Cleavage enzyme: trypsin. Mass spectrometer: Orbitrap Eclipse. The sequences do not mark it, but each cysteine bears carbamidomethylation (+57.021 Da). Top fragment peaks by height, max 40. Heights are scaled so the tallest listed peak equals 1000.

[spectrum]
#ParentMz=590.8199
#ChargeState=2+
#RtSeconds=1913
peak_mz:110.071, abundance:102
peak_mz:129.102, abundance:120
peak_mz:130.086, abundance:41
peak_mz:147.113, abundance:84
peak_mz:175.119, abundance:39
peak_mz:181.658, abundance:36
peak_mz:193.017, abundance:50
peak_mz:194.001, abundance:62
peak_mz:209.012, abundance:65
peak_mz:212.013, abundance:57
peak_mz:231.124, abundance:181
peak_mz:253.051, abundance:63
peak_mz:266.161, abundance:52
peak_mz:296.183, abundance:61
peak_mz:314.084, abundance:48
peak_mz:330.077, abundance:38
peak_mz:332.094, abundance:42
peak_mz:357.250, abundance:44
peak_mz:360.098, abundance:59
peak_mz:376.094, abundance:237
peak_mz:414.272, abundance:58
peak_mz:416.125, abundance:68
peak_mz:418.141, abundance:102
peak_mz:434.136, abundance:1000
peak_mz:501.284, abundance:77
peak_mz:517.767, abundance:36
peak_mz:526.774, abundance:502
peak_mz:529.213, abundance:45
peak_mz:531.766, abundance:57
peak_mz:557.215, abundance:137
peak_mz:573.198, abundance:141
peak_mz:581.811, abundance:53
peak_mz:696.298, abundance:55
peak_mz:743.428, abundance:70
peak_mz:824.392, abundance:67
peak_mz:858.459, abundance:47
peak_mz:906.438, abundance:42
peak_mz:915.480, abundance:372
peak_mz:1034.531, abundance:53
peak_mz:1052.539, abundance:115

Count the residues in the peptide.
Residues: 11.

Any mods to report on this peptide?
None.

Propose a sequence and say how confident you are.
KHGDLESGPLK - 99%

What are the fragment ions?
110.07  H immonium
129.10  y1-H2O+
130.09  y1-NH3+
147.11  y1+
266.16  b2+
357.25  y3+
414.27  y4+
517.77  b10++
526.77  y10++
581.81  precursor-H2O++
743.43  y7+
824.39  b8+
858.46  y8+
915.48  y9+
1034.53  b10+
1052.54  y10+

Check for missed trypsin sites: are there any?
Yes; the enzyme missed 1, after K1.